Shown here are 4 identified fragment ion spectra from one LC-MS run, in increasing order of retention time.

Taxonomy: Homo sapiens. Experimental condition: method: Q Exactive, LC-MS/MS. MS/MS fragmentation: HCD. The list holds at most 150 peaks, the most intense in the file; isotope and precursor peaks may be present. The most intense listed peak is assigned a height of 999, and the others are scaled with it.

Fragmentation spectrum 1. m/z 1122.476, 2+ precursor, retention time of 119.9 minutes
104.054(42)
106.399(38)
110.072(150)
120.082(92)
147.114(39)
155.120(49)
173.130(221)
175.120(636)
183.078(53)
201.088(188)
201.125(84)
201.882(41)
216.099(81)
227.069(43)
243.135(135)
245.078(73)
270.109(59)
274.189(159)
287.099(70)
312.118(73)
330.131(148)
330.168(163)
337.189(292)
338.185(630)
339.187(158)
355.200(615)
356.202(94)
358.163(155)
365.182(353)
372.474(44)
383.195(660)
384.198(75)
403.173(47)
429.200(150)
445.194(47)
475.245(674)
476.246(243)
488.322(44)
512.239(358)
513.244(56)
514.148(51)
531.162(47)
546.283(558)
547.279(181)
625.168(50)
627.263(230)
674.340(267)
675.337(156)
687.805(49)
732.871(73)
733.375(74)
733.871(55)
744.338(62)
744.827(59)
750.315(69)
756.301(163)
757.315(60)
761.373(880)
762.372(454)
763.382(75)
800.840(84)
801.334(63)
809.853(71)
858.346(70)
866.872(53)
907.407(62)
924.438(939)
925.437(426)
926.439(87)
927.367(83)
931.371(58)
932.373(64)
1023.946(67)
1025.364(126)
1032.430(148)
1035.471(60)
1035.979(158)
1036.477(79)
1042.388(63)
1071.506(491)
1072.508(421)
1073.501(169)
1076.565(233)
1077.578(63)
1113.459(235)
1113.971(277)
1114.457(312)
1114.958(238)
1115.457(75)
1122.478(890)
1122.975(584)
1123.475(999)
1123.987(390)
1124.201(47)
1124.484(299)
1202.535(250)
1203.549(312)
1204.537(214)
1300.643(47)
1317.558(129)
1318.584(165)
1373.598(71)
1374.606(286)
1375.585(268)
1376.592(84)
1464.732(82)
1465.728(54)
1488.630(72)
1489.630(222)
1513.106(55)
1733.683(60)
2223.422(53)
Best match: [Gln->pyro-Glu]-QASLEDENGDMFYSQAHYR
Estimated confidence: high, 99%
Other possibilities: none in contention
Modified residues: cyclisation to pyroglutamate on the N-terminus
Chemical formula: C96H134N26O35S
Theoretical neutral mass: 2242.9226 Da
Protein's organism: Homo sapiens
Neutral mass: 2242.937 Da
Order not shown by the fragments: Q1-A2
Peak labels: 104.054: immonium M, 110.072: immonium H, 120.082: immonium F, 173.130: internal SL-CO, 175.120: y1, 183.078: b2, 201.125: internal SL, 216.099: internal SQ, 227.069: internal ED-H2O, 243.135: internal LE, 245.078: internal ED, 270.109: b3, 287.099: internal NGD, 330.168: internal SLE, 338.185: y2, 339.187: y2 isotope, 355.200: a4, 356.202: a4 isotope, 358.163: internal LED, 365.182: b4-H2O, 383.195: b4, 384.198: b4 isotope, 445.194: internal SLED, 475.245: y3, 476.246: y3 isotope, 512.239: b5, 513.244: b5 isotope, 546.283: y4, 627.263: b6, 674.340: y5, 675.337: y5 isotope, 687.805: y11^2, 744.338: y6-NH3, 744.827: y12^2, 756.301: b7, 761.373: y6, 762.372: y6 isotope, 763.382: y6 2nd isotope, 800.840: y13-NH3^2, 858.346: y14-NH3^2, 866.872: y14^2, 907.407: y7-NH3, 924.438: y7, 925.437: y7 isotope, 926.439: y7 2nd isotope, 927.367: b9, 931.371: y15^2, 1025.364: b10-NH3, 1042.388: b10, 1071.506: y8, 1072.508: y8 isotope, 1073.501: y8 2nd isotope, 1113.459: precursor-H2O^2, 1122.478: precursor^2, 1122.975: precursor^2 isotope, 1123.475: precursor^2 2nd isotope, 1202.535: y9, 1317.558: y10, 1374.606: y11, 1488.630: y12

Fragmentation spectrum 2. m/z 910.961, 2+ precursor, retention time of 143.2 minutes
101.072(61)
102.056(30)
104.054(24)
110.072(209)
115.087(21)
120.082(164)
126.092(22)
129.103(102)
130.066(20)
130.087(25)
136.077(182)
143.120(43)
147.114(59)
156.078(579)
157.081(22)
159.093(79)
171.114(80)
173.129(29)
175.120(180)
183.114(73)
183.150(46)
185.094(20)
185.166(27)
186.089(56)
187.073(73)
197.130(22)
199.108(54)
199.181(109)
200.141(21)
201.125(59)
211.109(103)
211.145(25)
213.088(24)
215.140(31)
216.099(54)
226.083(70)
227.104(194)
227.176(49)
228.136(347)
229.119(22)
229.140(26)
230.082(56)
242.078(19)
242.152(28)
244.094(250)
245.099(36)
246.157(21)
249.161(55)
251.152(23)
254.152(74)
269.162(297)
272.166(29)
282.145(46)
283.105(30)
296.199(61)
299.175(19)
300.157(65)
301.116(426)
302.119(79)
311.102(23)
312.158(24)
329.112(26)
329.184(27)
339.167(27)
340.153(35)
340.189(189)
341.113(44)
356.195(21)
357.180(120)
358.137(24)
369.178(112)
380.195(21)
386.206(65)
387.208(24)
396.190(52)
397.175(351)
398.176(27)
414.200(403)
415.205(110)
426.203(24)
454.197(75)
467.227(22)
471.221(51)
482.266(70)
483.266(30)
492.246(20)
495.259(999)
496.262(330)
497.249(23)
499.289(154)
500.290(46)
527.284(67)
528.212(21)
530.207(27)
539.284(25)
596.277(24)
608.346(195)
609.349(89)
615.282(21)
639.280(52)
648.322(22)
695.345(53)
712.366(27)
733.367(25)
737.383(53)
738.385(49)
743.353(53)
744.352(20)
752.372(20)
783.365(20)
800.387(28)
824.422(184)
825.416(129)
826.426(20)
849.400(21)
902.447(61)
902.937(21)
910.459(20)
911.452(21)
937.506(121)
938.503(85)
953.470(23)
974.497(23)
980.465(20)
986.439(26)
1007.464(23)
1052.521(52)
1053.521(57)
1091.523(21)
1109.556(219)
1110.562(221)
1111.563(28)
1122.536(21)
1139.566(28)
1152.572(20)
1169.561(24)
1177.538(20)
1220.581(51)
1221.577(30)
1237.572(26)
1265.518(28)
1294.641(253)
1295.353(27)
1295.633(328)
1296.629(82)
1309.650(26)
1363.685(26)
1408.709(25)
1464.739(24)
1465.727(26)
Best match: INEGIGQGDLSELPELH
Estimated confidence: high, 99%
Other possibilities: none in contention
Modified residues: none
Chemical formula: C78H125N21O29
Theoretical neutral mass: 1819.8952 Da
Protein's organism: Homo sapiens
Neutral mass: 1819.907 Da
Order not shown by the fragments: I1-N2, G6-Q7, P14-E15
Peak labels: 101.072: immonium Q, 102.056: immonium E, 110.072: immonium H, 143.120: internal GI-CO, 156.078: y1, 157.081: y1 isotope, 171.114: internal GI, 173.129: internal LS-CO, 183.114: internal LS-H2O, 183.150: internal LP-CO, 186.089: internal GQ, 187.073: internal EG, 199.108: internal PE-CO, 200.141: a2, 201.125: internal LS, 211.109: b2-NH3, 211.145: internal LP, 216.099: internal NE-CO, 226.083: internal NE-H2O, 227.104: internal PE, 228.136: b2, 229.119: internal DL, 229.140: b2 isotope, 244.094: internal NE, 245.099: internal NE isotope, 251.152: y2-H2O, 269.162: y2, 282.145: internal EGI-H2O, 283.105: internal NEG-H2O, 299.175: internal IGQ, 300.157: internal EGI, 301.116: internal NEG, 302.119: internal NEG isotope, 329.184: a3, 339.167: b3-H2O, 340.153: b3-NH3, 340.189: internal ELP, 356.195: internal GIGQ, 357.180: b3, 358.137: internal GQGD, 380.195: y3-H2O, 386.206: a4, 387.208: a4 isotope, 396.190: b4-H2O, 397.175: b4-NH3, 398.176: b4-NH3 isotope, 414.200: b4, 415.205: b4 isotope, 495.259: y4, 496.262: y4 isotope, 499.289: a5, 500.290: a5 isotope, 527.284: b5, 608.346: y5, 609.349: y5 isotope, 695.345: b7-NH3, 712.366: b7, 737.383: y6, 738.385: y6 isotope, 752.372: b8-NH3, 824.422: y7, 902.447: precursor-NH3^2, 937.506: y8, 938.503: y8 isotope, 980.465: b10-NH3, 1052.521: y9, 1053.521: y9 isotope, 1109.556: y10, 1110.562: y10 isotope, 1111.563: y10 2nd isotope, 1220.581: y11-NH3, 1221.577: y11-NH3 isotope, 1294.641: y12, 1309.650: b13-NH3, 1464.739: y14

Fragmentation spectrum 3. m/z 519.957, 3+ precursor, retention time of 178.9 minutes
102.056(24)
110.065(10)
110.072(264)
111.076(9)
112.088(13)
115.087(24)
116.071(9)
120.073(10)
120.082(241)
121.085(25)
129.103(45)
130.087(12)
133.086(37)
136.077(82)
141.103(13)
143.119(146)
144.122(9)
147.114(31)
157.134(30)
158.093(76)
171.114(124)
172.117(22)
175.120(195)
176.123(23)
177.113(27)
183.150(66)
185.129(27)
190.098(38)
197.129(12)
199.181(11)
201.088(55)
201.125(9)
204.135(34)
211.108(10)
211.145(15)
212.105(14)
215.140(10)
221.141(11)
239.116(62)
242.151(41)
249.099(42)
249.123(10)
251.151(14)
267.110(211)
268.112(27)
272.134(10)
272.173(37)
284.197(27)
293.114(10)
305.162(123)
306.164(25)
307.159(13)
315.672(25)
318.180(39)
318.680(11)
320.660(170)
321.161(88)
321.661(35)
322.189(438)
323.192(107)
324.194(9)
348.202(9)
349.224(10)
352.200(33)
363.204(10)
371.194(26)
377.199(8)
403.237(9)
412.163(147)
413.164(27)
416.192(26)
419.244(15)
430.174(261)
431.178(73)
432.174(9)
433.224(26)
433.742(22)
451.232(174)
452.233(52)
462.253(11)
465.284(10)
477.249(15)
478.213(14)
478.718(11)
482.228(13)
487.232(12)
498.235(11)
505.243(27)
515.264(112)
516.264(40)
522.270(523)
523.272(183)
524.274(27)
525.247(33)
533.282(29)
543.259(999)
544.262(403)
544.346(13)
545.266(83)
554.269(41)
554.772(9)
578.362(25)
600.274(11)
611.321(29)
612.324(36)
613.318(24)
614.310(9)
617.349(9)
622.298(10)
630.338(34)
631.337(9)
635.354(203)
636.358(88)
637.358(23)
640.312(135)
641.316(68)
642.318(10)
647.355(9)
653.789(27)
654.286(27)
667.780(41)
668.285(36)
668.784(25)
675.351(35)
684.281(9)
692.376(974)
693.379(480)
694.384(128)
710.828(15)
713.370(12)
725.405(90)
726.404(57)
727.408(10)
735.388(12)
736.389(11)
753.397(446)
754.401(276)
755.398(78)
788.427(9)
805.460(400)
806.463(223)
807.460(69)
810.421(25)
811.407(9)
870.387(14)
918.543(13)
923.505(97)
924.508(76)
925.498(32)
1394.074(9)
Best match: HEYLPILGLAEFR
Estimated confidence: high, 99%
Other possibilities: none in contention
Modified residues: none
Chemical formula: C74H112N18O19
Theoretical neutral mass: 1556.8351 Da
Protein's organism: Homo sapiens
Neutral mass: 1556.849 Da
Order not shown by the fragments: H1-E2
Peak labels: 102.056: immonium E, 110.072: immonium H, 111.076: immonium H isotope, 112.088: immonium R-NH3, 120.082: immonium F, 121.085: immonium F isotope, 136.077: immonium Y, 143.119: internal LG-CO, 144.122: internal LG-CO isotope, 157.134: internal LA-CO, 158.093: y1-NH3, 171.114: internal LG, 172.117: internal LG isotope, 175.120: y1, 176.123: y1 isotope, 183.150: internal LP-CO, 185.129: internal LA, 201.088: internal AE, 211.145: internal LP, 239.116: a2, 242.151: internal GLA, 249.099: b2-H2O, 267.110: b2, 268.112: b2 isotope, 272.134: b4^2, 284.197: internal ILG, 293.114: internal EY, 305.162: y2-NH3, 306.164: y2-NH3 isotope, 318.180: y5^2, 318.680: y5^2 isotope, 320.660: b5^2, 321.161: b5^2 isotope, 321.661: b5^2 2nd isotope, 322.189: y2, 323.192: y2 isotope, 324.194: y2 2nd isotope, 371.194: internal GLAE, 377.199: b6^2, 403.237: y7^2, 412.163: b3-H2O, 413.164: b3-H2O isotope, 430.174: b3, 431.178: b3 isotope, 433.224: y3-H2O, 433.742: b7^2, 451.232: y3, 452.233: y3 isotope, 462.253: b8^2, 505.243: y4-NH3, 515.264: a4, 516.264: a4 isotope, 522.270: y4, 523.272: y4 isotope, 524.274: y4 2nd isotope, 525.247: b4-H2O, 543.259: b4, 544.262: b4 isotope, 545.266: b4 2nd isotope, 617.349: y5-H2O, 622.298: b5-H2O, 635.354: y5, 636.358: y5 isotope, 637.358: y5 2nd isotope, 640.312: b5, 641.316: b5 isotope, 642.318: b5 2nd isotope, 675.351: y6-NH3, 692.376: y6, 693.379: y6 isotope, 694.384: y6 2nd isotope, 725.405: a6, 726.404: a6 isotope, 727.408: a6 2nd isotope, 735.388: b6-H2O, 736.389: b6-H2O isotope, 753.397: b6, 754.401: b6 isotope, 755.398: b6 2nd isotope, 788.427: y7-NH3, 805.460: y7, 806.463: y7 isotope, 807.460: y7 2nd isotope, 918.543: y8, 923.505: b8, 924.508: b8 isotope

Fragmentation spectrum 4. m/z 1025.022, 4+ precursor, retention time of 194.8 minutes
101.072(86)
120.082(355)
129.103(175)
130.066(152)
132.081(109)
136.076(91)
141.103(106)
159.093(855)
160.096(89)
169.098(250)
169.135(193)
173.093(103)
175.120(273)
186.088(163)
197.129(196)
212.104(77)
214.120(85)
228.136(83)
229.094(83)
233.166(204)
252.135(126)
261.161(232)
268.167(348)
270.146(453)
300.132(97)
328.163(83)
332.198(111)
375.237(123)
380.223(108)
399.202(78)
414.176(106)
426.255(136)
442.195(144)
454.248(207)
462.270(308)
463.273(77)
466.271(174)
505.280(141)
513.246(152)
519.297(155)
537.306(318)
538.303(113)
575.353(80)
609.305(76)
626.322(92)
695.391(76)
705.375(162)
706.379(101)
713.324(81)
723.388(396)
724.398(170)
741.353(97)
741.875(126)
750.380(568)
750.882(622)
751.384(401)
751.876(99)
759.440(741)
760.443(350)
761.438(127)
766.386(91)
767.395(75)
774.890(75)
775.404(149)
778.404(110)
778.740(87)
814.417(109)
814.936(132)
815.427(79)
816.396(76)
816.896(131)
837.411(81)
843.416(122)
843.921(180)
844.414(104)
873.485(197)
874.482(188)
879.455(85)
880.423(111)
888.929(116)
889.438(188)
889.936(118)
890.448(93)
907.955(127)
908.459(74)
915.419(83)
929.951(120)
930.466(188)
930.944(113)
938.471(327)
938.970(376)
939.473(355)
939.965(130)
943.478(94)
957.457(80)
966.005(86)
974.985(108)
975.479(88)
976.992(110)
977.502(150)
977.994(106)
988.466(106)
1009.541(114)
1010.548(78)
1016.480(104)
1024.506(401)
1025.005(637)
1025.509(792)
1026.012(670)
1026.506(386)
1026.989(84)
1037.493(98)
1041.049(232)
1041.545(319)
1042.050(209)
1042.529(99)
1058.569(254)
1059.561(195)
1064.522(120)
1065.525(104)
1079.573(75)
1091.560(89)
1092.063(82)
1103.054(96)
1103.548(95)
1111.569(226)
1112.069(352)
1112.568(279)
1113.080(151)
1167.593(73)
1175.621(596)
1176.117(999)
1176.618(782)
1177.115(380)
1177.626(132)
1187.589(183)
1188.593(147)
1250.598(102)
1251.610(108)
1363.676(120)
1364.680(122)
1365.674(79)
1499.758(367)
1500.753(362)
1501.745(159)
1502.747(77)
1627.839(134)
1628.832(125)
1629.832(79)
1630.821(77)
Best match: KLFATEATSDWLNANNVPATPVAWPSQEGQNPSLSSIR
Estimated confidence: fairly high, 90%
Other possibilities: none in contention
Modified residues: none
Chemical formula: C181H278N50O59
Theoretical neutral mass: 4096.0290 Da
Protein's organism: Homo sapiens
Neutral mass: 4096.059 Da
Order not shown by the fragments: K1-D10, N13-A14, P18-T20, P21-A23, P25-Q27, G29-Q30, P32-S33, S36-I37
Peak labels: 101.072: immonium Q, 120.082: immonium F, 159.093: immonium W, 160.096: immonium W isotope, 175.120: y1, 252.135: internal PAT-H2O, 268.167: internal VPA, 270.146: internal PAT, 300.132: internal NAN, 328.163: internal NNV, 332.198: internal LFA, 375.237: y3, 380.223: y7^2, 399.202: internal ANNV, 414.176: internal NANN, 442.195: internal PSQE, 454.248: internal PVAW, 462.270: y4, 463.273: y4 isotope, 466.271: internal PATPV, 537.306: internal PATPVA, 575.353: y5, 741.875: y14-NH3^2, 750.380: y14^2, 750.882: y14^2 isotope, 751.384: y14^2 2nd isotope, 759.440: y7, 760.443: y7 isotope, 766.386: b14-NH3^2, 774.890: b14^2, 843.416: y15^2, 843.921: y15^2 isotope, 873.485: y8, 874.482: y8 isotope, 880.423: b16-NH3^2, 888.929: b16^2, 889.438: b16^2 isotope, 889.936: b16^2 2nd isotope, 929.951: b17-NH3^2, 938.471: b17^2, 938.970: b17^2 isotope, 939.473: b17^2 2nd isotope, 976.992: y18^2, 977.502: y18^2 isotope, 1058.569: y10, 1064.522: b10, 1065.525: b10 isotope, 1103.054: y21-NH3^2, 1103.548: y21-NH3^2 isotope, 1111.569: y21^2, 1112.069: y21^2 isotope, 1112.568: y21^2 2nd isotope, 1187.589: y11, 1188.593: y11 isotope, 1250.598: b11, 1251.610: b11 isotope, 1363.676: b12, 1364.680: b12 isotope, 1365.674: b12 2nd isotope, 1499.758: y14, 1500.753: y14 isotope, 1501.745: y14 2nd isotope, 1502.747: y14 3rd isotope